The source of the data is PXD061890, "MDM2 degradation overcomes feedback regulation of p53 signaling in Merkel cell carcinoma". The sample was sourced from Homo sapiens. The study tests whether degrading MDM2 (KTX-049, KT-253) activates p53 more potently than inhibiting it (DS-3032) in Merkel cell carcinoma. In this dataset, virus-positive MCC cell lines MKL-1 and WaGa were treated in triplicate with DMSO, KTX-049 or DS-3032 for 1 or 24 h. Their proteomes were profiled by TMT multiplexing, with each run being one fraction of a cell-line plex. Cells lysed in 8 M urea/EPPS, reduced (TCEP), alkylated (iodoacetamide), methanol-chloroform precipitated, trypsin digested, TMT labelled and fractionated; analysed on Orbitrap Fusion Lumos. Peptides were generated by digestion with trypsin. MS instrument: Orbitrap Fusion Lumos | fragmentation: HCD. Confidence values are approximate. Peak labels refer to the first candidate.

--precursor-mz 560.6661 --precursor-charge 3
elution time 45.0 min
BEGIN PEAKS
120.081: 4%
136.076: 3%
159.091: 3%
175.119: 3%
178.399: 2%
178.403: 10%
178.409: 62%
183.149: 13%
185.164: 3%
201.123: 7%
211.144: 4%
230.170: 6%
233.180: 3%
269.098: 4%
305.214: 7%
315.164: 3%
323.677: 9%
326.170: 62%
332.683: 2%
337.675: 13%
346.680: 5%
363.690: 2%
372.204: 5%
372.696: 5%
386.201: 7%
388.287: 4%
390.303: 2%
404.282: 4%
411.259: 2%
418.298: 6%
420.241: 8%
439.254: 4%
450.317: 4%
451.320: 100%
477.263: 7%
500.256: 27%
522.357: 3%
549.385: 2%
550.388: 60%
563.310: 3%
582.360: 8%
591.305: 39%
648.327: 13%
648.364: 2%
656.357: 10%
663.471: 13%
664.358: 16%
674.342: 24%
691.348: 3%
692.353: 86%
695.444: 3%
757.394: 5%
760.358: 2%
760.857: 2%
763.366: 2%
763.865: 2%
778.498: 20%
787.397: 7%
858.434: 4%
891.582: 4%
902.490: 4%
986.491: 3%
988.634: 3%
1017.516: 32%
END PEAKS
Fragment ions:
451.32 y1
550.39 y2
663.47 y3
778.50 y4
891.58 y5
988.63 y6
420.24 b1
477.26 b2
591.31 b3
692.35 b4
902.49 b6
1017.52 b7
674.34 b4-18
563.31 a3
664.36 a4
183.15 int(PL-28)
211.14 int(PL)
326.17 int(PLD)
439.25 int(PLDL)
305.21 tag ion
Candidates:
1. [TMTpro]-DGNTPLDLVK[TMTpro] | very strong, 99%
Mods: a TMTpro tag on the N-terminus and a TMTpro tag on K10
Formula: C62[13C]14H128N14[15N]4O23
Theoretical neutral mass: 1678.9751 Da
Cleavages seen: 9 of 9
Measured neutral mass: 1678.976 Da